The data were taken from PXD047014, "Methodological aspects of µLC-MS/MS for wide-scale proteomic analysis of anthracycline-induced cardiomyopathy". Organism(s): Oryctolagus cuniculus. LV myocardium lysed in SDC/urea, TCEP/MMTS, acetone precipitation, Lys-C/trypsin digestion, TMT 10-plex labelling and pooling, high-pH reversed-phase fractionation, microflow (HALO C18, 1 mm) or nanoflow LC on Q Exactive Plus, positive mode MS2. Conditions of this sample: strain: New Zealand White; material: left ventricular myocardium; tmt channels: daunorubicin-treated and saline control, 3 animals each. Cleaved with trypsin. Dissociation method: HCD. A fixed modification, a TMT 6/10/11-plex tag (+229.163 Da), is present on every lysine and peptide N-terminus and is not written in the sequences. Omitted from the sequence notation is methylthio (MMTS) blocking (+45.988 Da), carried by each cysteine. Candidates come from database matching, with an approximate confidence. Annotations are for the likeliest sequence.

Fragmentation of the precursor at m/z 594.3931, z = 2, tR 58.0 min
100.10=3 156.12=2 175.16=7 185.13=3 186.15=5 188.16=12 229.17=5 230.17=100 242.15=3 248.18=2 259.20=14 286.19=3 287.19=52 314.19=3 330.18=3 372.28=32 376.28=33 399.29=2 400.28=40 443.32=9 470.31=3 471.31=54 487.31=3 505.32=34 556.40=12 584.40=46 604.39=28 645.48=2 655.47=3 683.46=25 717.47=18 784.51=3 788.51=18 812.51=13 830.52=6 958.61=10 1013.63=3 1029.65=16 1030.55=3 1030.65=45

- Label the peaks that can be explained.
  185.13 int. IA; 230.17 cleaved tag; 259.20 a1; 287.19 b1; 372.28 a2; 376.28 y1; 400.28 b2; 443.32 a3; 471.31 b3; 487.31 y2-18; 505.32 y2; 556.40 a4; 584.40 b4; 604.39 y3; 655.47 a5; 683.46 b5; 717.47 y4; 784.51 a6; 788.51 y5; 812.51 b6

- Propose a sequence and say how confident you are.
  GIALVEK
Estimated confidence: very high, 99%
Alternative assignments: none

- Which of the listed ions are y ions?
  y1, y2, y3, y4 and y5.

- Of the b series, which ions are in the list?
  b1, b2, b3, b4, b5 and b6.